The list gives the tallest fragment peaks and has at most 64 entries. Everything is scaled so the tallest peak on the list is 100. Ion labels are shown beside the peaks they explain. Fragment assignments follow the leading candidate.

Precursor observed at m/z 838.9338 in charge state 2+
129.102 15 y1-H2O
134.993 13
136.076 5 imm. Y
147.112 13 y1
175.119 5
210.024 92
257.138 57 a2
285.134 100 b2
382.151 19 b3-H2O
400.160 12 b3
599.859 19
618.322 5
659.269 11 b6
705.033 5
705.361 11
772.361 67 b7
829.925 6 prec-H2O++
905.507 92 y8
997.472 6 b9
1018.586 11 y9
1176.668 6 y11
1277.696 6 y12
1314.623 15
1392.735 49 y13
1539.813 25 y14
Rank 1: HFDTSALPQYGTLVK
Estimated probability: 0.99
Not ruled out: -
PTMs: none; Formula: C77H117N19O23; Calculated mass: 1675.8570 Da; Cleavages seen: 8 of 14; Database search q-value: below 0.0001; Measured neutral mass: 1675.853 Da; Order taken from the database: S5-A6, P8-Q9, Y10-V14

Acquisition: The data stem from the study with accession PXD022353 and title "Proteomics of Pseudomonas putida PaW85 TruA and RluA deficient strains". This sample is of Pseudomonas putida KT2440 origin. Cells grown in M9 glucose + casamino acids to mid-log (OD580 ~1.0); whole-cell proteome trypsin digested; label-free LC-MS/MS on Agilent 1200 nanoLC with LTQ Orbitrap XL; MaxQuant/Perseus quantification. Experimental condition: strain: PaW85 (KT2440 isogenic); material: whole cells; genotype: rluA deletion; medium: M9 glucose + casamino acids; time: mid-log phase. Digestion of the proteins employed trypsin. Acquisition instrument: LTQ Orbitrap XL.